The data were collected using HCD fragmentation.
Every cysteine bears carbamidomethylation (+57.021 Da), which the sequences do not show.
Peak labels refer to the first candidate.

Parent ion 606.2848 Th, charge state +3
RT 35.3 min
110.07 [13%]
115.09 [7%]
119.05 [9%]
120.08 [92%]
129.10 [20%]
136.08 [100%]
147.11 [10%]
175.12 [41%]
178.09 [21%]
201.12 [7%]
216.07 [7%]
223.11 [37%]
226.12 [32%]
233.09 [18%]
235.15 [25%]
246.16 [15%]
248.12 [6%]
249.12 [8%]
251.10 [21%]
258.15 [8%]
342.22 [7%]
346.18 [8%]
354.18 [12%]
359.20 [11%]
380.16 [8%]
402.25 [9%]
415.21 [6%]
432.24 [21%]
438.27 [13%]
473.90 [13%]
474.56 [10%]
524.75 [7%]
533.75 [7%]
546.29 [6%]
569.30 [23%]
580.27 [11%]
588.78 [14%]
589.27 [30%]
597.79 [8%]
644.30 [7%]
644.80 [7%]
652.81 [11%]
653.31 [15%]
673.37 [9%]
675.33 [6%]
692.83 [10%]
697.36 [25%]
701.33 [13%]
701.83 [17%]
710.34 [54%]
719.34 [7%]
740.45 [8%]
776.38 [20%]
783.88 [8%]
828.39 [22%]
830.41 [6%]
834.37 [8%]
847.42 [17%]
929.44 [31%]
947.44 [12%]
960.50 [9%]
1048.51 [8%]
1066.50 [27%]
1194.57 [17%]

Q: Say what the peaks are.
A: 175.12 y1+, 246.16 y2+, 432.24 y3+, 569.30 y4+, 697.36 y5+, 828.39 y6+, 929.44 y7+, 1066.50 y8+, 533.75 y8++, 1194.57 y9+, 597.79 y9++, 710.34 y11++, 473.90 y11+++, 783.88 y12++, 251.10 b2+, 415.21 y3-NH3+, 524.75 y8-H2O++, 588.78 y9-H2O++, 589.27 y9-NH3++, 652.81 y10-H2O++, 653.31 y10-NH3++, 701.33 y11-H2O++, 701.83 y11-NH3++, 233.09 b2-H2O+, 380.16 b3-H2O+, 223.11 a2+, 226.12 int. PQ, 354.18 int. PQQ, 110.07 imm H, 120.08 imm F, 136.08 imm Y

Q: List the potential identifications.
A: YSFPQQHTMQHWAR
P(correct): 99%